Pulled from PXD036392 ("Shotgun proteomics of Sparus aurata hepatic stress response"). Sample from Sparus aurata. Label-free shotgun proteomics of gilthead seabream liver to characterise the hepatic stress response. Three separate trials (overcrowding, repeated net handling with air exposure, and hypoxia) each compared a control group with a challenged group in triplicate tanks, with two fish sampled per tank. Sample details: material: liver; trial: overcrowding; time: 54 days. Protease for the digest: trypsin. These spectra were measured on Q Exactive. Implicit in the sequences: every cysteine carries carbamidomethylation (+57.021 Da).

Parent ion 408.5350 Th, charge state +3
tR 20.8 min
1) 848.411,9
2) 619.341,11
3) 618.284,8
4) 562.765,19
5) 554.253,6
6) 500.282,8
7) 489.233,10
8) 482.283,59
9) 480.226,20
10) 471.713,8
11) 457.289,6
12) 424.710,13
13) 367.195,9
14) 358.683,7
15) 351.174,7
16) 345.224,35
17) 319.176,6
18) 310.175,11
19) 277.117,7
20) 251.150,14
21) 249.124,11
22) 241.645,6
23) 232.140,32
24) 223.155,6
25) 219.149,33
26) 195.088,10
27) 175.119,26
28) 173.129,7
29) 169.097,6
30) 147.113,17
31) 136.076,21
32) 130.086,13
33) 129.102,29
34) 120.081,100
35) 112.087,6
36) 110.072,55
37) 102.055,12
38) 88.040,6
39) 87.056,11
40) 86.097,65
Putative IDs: {"VFEDNHHLGR": "99%"}
Formula: C53H78N18O16
Calculated monoisotopic mass: 1222.5843 Da
Intensity explained: 80%
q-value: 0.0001
Measured neutral mass: 1222.583 Da
Order not shown by the fragments: none
Peak annotations:
immonium F: 120.081
immonium L/I: 86.097
y4+: 482.283
immonium H: 110.072
y3+: 345.224
a2+: 219.149
y2+: 232.140
y1+: 175.119
y8-H2O++: 480.226
y9++: 562.765
internal HL: 251.150
y7++: 424.710
immonium E: 102.055
internal FE-CO: 249.124
y5+: 619.341
y5++: 310.175
immonium N: 87.056
y8++: 489.233
y7+: 848.411
y6++: 367.195
y6-NH3++: 358.683
internal FE: 277.117
internal HL-CO: 223.155
y9-NH3++: 554.253
y4++: 241.645
immonium D: 88.040
immonium R-NH3: 112.087